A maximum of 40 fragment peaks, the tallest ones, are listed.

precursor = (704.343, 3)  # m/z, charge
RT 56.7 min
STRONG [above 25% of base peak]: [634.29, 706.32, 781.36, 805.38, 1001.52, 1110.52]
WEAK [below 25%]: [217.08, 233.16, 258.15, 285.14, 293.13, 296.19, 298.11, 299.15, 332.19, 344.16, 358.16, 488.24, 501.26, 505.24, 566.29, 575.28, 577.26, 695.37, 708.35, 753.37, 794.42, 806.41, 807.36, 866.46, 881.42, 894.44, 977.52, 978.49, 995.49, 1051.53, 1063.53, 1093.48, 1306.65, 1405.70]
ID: RYEQGFITDPVVMSPTDR (0.90)
Modified residues: none; Chemical formula: C92H143N25O30S; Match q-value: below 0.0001
Assignments:
- 575.28: y5
- 706.32: y6
- 805.38: y7
- 1001.52: y9
- 501.26: y9++
- 634.29: b5
- 781.36: b6
- 894.44: b7
- 995.49: b8
- 1110.52: b9
- 1306.65: b11
- 1405.70: b12
- 1093.48: b9-NH3
- 753.37: a6
- 217.08: internal-TD

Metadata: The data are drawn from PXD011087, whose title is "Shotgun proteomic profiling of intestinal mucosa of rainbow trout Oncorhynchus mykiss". Taxonomy: Oncorhynchus mykiss. Rainbow trout were bath-exposed to Yersinia ruckeri biotype 1 (CSF007-82) or biotype 2 (A7959-11), or mock-exposed to sterile broth, and the posterior intestinal mucosa was sampled to profile proteome changes. Pools of three fish form three biological replicates per group; these runs are the information-dependent acquisition runs at 3 days post exposure. Sample details: material: posterior intestinal mucosa; treatment: Yersinia ruckeri biotype 1 (CSF007-82) bath exposure; time: 3 days post exposure; extract: FASP tryptic digest. The digestion used trypsin. Source instrument: TripleTOF 5600.